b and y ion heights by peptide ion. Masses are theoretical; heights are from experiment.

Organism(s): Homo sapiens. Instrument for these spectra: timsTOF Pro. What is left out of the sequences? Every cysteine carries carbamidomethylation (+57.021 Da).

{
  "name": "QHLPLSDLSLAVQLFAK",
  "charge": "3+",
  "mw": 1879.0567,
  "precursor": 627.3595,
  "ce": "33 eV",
  "ions": {"218.150": [47, "y2+"], "266.125": [51, "b2+"], "353.218": [51, "y6++"], "365.218": [30, "y3+"], "379.209": [52, "b3+"], "396.206": [72, "b7++"], "476.262": [25, "b4+"], "478.302": [18, "y4+"], "488.795": [21, "y9++"], "545.337": [36, "y10++"], "588.325": [39, "b11++"], "589.346": [42, "b5+"], "606.361": [6, "y5+"], "676.378": [33, "b6+"], "705.429": [53, "y6+"], "776.466": [100, "y7+"], "791.405": [20, "b7+"], "867.483": [19, "b16++"], "889.551": [14, "y8+"], "904.489": [30, "b8+"], "976.583": [23, "y9+"], "991.521": [24, "b9+"]}
}

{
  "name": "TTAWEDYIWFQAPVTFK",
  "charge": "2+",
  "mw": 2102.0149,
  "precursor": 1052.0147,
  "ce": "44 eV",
  "ions": {"274.140": [58, "b3+"], "395.229": [81, "y3+"], "460.219": [31, "b4+"], "589.262": [48, "b5+"], "591.350": [100, "y5+"], "662.387": [57, "y6+"], "704.289": [11, "b6+"], "790.446": [10, "y7+"], "867.352": [44, "b7+"], "937.514": [46, "y8+"], "980.436": [11, "b8+"], "1123.594": [56, "y9+"], "1166.515": [44, "b9+"], "1236.678": [61, "y10+"], "1441.642": [39, "b11+"], "1643.810": [15, "y13+"]}
}

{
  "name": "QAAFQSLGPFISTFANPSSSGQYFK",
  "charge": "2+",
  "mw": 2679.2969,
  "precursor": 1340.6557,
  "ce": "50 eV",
  "ions": {"294.181": [87, "y2+"], "803.405": [16, "b8+"], "1000.473": [84, "y9+"], "1160.610": [78, "b11+"], "1332.622": [100, "y12+"], "1433.670": [81, "y13+"]}
}

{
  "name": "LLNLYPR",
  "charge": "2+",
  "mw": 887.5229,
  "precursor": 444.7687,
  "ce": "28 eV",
  "ions": {"227.175": [8, "b2+"], "272.172": [14, "y2+"], "341.218": [14, "b3+"], "435.235": [18, "y3+"], "454.302": [4, "b4+"], "548.319": [54, "y4+"], "617.366": [10, "b5+"], "662.362": [100, "y5+"], "714.419": [7, "b6+"], "775.446": [41, "y6+"]}
}